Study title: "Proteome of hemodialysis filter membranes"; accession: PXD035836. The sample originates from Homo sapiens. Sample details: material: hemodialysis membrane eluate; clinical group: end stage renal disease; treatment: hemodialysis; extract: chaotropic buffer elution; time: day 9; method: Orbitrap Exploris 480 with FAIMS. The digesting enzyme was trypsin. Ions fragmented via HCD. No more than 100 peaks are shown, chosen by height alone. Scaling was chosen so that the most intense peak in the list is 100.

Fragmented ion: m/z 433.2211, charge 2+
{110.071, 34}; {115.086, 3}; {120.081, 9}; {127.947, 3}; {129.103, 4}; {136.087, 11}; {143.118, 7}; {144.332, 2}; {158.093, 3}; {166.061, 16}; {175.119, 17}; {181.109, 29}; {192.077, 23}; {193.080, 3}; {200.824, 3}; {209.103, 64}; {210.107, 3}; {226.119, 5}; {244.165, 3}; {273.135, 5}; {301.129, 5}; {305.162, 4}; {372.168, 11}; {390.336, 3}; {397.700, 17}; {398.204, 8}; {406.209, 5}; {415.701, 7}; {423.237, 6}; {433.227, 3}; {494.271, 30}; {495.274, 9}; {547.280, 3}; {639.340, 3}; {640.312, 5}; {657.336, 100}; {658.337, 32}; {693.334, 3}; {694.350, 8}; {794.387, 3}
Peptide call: AHYATFR, probability 0.99
Modified residues: none
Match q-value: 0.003
Precursor neutral mass: 864.428 Da
Stretches of unproven order: T5-F6
Fragment annotation: 110.071: imm. H, 120.081: imm. F, 158.093: y1-NH3, 175.119: y1, 181.109: a2, 209.103: b2, 210.107: b2 M+1, 273.135: int. HY-CO, 301.129: int. HY, 305.162: y2-NH3, 372.168: b3, 397.700: y6²⁺, 398.204: y6²⁺ M+1, 406.209: y3-NH3, 423.237: y3, 494.271: y4, 495.274: y4 M+1, 640.312: y5-NH3, 657.336: y5, 658.337: y5 M+1, 794.387: y6